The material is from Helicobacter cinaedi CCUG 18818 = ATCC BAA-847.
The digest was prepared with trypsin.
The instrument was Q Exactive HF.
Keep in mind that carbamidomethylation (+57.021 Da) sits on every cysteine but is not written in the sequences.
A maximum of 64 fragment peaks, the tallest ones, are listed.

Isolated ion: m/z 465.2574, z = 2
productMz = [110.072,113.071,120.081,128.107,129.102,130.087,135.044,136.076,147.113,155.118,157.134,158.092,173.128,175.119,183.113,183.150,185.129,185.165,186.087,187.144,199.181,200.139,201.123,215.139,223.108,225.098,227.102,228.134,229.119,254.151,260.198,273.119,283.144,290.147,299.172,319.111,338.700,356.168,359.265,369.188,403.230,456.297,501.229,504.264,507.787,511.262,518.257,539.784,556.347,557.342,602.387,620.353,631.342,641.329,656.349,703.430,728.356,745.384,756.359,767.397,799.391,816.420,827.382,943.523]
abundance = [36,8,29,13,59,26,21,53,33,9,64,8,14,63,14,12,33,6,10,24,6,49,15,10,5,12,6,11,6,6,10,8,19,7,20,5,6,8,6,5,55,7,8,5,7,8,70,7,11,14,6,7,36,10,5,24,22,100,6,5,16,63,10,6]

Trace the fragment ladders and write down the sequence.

A precursor at m/z 465.2574 with charge 2+ means a neutral mass of 928.500 Da.

From a start of water plus a proton (19.018), the y ions read from the C-terminal end:
y1 175.119: +156.101 = R
y2 290.147: +115.028 = D
y3 403.230: +113.083 = L/I
y4 518.257: +115.027 = D
y5 631.342: +113.085 = L/I
y6 745.384: +114.042 = N
y7 816.420: +71.036 = A
From the final y ion to the full peptide (MH+): 113.09 = L/I

b ladder, starting at 1.007 for a proton, read from the N-terminus:
b2 185.129: +184.122 = tentatively A + L/I, order unknown
b3 299.172: +114.043 = N

Matched peptide: LANIDLDR. Calculated mass: 928.498 Da. The steps do not tell L from I, so the letters chosen there are not shown by the ladders.

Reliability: 99%
Peak assignments: 745.384 (y6), 518.257 (y4), 157.134 (a2), 816.420 (y7), 175.119 (y1), 403.230 (y3), 200.139 (int NI-CO), 631.342 (y5), 185.129 (b2), 728.356 (y6-NH3), 299.172 (b3), 799.391 (y7-NH3), 201.123 (int ID-CO), 228.134 (int NI), 186.087 (int AN), 501.229 (y4-NH3), 158.092 (y1-NH3), 273.119 (y2-NH3), 290.147 (y2), 229.119 (int ID)